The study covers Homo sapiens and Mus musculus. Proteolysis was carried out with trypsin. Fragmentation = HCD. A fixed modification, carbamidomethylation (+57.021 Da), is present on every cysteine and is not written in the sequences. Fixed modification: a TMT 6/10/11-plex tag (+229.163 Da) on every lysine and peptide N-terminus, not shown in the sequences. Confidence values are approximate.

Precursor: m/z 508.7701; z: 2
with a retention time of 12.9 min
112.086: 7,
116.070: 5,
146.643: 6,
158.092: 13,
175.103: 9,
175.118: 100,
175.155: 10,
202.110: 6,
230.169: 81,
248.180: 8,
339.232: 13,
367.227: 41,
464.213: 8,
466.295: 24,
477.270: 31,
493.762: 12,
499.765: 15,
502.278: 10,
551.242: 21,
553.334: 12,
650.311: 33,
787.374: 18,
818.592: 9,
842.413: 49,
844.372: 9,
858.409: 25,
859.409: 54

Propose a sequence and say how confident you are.
HVSSSDR
Probability correct: 85%

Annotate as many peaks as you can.
| m/z | ion |
|---|---|
| 112.086 | imm R-NH3 |
| 158.092 | y1-NH3 |
| 175.118 | y1 |
| 230.169 | intact tag |
| 339.232 | a1 |
| 367.227 | b1 |
| 464.213 | y4 |
| 466.295 | b2 |
| 499.765 | p-H2O^2+ |
| 551.242 | y5 |
| 553.334 | b3 |
| 650.311 | y6 |
| 842.413 | b6 |

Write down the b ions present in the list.
b1, b2, b3 and b6.

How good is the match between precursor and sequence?
Taking 508.7698 as the calculated m/z, the error equals +0.7 ppm.

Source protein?
TBC1 domain family member 23 (TBC1D23, Q9NUY8, Homo sapiens), residues 534 to 540; number of other genes with the same peptide: 1.